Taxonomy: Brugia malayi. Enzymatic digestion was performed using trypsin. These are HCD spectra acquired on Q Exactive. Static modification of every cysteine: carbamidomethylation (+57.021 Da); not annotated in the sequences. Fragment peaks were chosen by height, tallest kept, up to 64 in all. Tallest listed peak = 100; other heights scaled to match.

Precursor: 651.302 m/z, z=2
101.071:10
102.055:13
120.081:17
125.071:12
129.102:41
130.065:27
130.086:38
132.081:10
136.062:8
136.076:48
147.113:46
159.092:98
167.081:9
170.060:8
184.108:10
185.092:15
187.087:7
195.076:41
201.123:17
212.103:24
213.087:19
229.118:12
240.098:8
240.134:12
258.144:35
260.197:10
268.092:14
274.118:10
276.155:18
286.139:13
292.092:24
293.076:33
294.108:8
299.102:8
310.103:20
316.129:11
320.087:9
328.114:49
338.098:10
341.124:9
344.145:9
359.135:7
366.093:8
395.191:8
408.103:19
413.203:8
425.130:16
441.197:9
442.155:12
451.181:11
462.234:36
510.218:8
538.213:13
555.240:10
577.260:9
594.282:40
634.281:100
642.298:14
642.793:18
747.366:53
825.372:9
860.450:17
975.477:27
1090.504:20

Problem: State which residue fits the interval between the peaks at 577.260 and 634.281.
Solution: The peaks are 57.021 apart, matching glycine (G) with residue mass 57.021.

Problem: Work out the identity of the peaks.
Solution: y5 (634.281) | immonium W (159.092) | y6 (747.366) | internal-PDD (328.114) | y1 (147.113) | y1-H2O (129.102) | b2-NH3 (195.076) | y10^2 (594.282) | y1-NH3 (130.086) | y3 (462.234) | y2-H2O (258.144) | y8 (975.477) | b2 (212.103) | b3-NH3 (310.103) | y9 (1090.504) | internal-PD (213.087) | prec-NH3^2 (642.793) | y2 (276.155) | internal-DL-CO (201.123) | y7 (860.450) | b4-NH3 (425.130) | internal-PD-CO (185.092) | prec-H2O^2 (642.298) | immonium E (102.055) | b5-NH3 (538.213) | internal-LGD (286.139) | b4 (442.155) | internal-DL (229.118) | internal-WE (316.129) | b5 (555.240) | a2 (184.108) | internal-DDL (344.145) | internal-PDDL (441.197) | y4 (577.260) | internal-GDW (359.135)

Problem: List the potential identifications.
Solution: NPDDLLGDWEK (0.99)

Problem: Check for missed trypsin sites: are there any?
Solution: Missed sites: 0.

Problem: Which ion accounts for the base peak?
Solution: Ion y5 is the peak at m/z 634.281: the last 5 residues (GDWEK), charge 1+.